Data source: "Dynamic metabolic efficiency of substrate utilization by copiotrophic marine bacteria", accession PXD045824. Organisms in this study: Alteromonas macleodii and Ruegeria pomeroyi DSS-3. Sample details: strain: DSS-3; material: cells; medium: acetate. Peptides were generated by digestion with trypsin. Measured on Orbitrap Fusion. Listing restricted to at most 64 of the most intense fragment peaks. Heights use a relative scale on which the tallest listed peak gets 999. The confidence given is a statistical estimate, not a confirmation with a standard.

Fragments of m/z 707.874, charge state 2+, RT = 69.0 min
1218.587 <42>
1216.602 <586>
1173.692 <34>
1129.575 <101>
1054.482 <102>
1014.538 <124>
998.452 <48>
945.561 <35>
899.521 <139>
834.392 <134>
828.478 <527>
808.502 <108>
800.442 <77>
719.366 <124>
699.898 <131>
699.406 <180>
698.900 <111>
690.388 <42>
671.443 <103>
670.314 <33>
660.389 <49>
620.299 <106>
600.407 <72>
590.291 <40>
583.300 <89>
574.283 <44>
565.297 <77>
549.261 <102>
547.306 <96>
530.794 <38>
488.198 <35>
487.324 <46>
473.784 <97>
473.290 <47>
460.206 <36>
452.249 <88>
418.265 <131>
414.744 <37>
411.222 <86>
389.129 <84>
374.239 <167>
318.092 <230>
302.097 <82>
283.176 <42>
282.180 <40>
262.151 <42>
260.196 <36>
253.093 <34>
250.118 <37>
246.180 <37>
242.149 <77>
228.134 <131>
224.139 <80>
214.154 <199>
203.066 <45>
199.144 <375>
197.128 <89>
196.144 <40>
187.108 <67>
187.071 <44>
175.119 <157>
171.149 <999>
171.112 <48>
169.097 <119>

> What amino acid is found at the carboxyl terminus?
K (lysine).

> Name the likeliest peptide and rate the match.
VVSDDAPAIETAVK (0.99)

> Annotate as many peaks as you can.
169.10 is AP internal, 171.11 is AV internal, 171.15 is a2, 187.07 is DA internal, 187.11 is VS internal, 199.14 is b2, 203.07 is SD internal, 246.18 is y2, 282.18 is PAI internal, 302.10 is DDA internal, 318.09 is SDD internal, 389.13 is SDDA internal, 411.22 is PAIE internal, 414.74 is y8²⁺, 418.27 is y4, 547.31 is y5, 565.30 is y11²⁺, 660.39 is y6, 828.48 is y8, 899.52 is y9, 1014.54 is y10, 1129.58 is y11, 1216.60 is y12